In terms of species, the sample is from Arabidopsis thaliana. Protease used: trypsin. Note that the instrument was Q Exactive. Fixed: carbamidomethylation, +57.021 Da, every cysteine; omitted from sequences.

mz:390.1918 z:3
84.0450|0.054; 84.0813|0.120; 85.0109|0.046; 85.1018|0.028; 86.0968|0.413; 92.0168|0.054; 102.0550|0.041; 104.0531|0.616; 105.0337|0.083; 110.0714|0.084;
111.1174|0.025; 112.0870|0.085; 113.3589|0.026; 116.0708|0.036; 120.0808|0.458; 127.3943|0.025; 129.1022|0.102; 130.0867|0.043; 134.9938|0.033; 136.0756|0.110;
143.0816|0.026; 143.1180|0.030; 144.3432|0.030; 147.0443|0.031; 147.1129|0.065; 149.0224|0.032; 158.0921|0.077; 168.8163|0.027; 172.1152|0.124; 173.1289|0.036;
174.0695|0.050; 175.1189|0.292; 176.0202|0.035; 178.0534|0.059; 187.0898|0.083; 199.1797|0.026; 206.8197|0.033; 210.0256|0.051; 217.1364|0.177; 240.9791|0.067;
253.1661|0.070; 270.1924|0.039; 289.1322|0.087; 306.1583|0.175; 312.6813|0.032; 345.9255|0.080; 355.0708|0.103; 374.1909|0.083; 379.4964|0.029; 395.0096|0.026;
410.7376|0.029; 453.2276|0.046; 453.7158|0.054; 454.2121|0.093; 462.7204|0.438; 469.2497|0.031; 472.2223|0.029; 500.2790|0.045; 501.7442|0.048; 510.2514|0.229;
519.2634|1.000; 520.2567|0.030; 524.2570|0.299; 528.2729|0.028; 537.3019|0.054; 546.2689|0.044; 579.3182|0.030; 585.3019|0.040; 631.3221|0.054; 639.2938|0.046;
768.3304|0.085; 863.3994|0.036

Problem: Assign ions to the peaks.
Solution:
ion	m/z
y8²⁺	519.2634
Imm-M	104.0531
Imm-F	120.0808
y7²⁺	462.7204
Imm-L/I	86.0968
y1	175.1189
y4	510.2514
a2	217.1364
y2	306.1583
y7-NH3²⁺	454.2121
y2-NH3	289.1322
Imm-R-NH3	112.0870
y6	768.3304
y1-NH3	158.0921
y7-H2O²⁺	453.7158
Imm-E-H2O	84.0450
y3	453.2276
y5	639.2938
Imm-E	102.0550
int. IR	270.1924
b7	863.3994

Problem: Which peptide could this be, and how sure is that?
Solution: MIREEGFMR (confidence 99%)

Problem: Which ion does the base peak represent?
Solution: The ion observed at m/z 519.2634 is y8²⁺. It represents the last 8 residues (IREEGFMR), charge 2+.

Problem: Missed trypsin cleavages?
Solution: Cleavage did not occur after R3; the total is 1.